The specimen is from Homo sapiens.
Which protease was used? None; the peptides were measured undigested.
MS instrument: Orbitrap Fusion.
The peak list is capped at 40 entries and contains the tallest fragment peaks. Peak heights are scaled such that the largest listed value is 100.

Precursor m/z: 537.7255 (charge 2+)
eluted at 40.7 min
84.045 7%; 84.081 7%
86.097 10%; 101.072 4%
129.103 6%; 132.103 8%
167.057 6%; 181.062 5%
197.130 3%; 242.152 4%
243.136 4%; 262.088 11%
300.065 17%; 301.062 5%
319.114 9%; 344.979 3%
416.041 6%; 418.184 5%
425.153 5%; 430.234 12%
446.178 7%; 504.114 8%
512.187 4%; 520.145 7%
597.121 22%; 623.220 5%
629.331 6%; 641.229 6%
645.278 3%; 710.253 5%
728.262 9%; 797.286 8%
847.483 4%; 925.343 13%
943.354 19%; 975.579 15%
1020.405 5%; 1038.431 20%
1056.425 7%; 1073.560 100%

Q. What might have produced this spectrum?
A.
- NM[Oxidation]YSESSQL	almost certain, 99%

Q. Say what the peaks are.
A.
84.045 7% immonium E-H2O; 84.081 7% ?
86.097 10% immonium L/I; 101.072 4% immonium Q
129.103 6% ?; 132.103 8% y1
167.057 6% ?; 181.062 5% ?
197.130 3% ?; 242.152 4% y2-H2O
243.136 4% y2-NH3; 262.088 11% b2
300.065 17% ?; 301.062 5% ?
319.114 9% ?; 344.979 3% ?
416.041 6% ?; 418.184 5% ?
425.153 5% b3; 430.234 12% ?
446.178 7% ?; 504.114 8% ?
512.187 4% b4; 520.145 7% ?
597.121 22% ?; 623.220 5% b5-H2O
629.331 6% ?; 641.229 6% b5
645.278 3% ?; 710.253 5% b6-H2O
728.262 9% b6; 797.286 8% b7-H2O
847.483 4% ?; 925.343 13% b8-H2O
943.354 19% b8; 975.579 15% ?
1020.405 5% ?; 1038.431 20% ?
1056.425 7% ?; 1073.560 100% ?

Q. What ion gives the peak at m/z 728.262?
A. Ion: b6. m/z: 728.262. Corresponds to the first 6 residues (NMYSES), charge 1+.

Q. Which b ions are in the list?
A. b2, b3, b4, b5, b6 and b8.